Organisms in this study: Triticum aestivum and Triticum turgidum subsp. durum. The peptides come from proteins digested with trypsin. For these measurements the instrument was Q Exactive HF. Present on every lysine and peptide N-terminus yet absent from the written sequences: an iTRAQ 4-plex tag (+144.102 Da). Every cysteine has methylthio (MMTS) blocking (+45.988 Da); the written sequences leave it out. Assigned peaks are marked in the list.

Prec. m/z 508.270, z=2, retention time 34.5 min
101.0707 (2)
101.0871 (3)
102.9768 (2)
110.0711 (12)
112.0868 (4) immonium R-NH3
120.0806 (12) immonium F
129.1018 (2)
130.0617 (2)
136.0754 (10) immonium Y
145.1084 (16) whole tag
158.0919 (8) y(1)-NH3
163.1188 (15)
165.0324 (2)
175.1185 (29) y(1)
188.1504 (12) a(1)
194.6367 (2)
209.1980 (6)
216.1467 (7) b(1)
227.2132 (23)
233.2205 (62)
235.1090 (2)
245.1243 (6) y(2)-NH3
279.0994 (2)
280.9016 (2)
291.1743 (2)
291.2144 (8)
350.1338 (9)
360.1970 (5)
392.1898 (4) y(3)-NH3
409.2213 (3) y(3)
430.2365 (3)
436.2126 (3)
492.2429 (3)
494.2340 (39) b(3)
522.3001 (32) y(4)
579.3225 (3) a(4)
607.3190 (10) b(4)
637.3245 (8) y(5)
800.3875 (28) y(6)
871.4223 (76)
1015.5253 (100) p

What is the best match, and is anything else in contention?
AYDIFSR
Certainty: 98%

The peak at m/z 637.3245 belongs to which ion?
What appears at m/z 637.3245 is y(5), namely the last 5 residues (DIFSR), charge 1+.

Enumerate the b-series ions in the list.
b1, b3 and b4.

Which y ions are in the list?
y1, y3, y4, y5 and y6.

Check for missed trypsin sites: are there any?
Count: 0.